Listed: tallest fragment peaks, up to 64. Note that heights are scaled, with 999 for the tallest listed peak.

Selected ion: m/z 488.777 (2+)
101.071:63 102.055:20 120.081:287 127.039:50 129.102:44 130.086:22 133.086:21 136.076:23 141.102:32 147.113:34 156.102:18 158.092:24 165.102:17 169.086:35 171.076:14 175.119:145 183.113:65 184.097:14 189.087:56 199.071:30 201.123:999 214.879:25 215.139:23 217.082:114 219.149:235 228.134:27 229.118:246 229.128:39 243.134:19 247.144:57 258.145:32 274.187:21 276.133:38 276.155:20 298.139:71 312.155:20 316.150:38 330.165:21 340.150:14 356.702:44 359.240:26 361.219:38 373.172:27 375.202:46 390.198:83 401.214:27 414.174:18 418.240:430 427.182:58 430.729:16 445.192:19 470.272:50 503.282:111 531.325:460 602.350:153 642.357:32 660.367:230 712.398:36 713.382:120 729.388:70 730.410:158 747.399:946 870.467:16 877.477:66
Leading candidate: VFQVLNEK
Assignment confidence: 99%
Other candidates: n/a
Mods: none; Theoretical neutral mass: 975.5389 Da; From protein: Dual specificity protein kinase TTK (TTK, P33981); Species: Homo sapiens; Order taken from the database: none
Ions assigned:
147.113 → y1
276.155 → y2
390.198 → y3
503.282 → y4
602.350 → y5
730.410 → y6
877.477 → y7
247.144 → b2
375.202 → b3
129.102 → y1-H2O
130.086 → y1-NH3
258.145 → y2-H2O
373.172 → y3-NH3
712.398 → y6-H2O
713.382 → y6-NH3
356.702 → y6-H2O 2+
430.729 → y7-NH3 2+
219.149 → a2
101.071 → imm(Q)
102.055 → imm(E)
120.081 → imm(F)

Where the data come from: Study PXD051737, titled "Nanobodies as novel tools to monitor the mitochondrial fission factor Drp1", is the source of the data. This one is from Homo sapiens. Conditions of this sample: strain: U2OS; material: cell lysate pull-down (bound fraction); extract: nanotrap immunoprecipitation. Protease: trypsin. Data were collected on Q Exactive HF. The software merged each recognised isotope cluster into one peak at charge 1.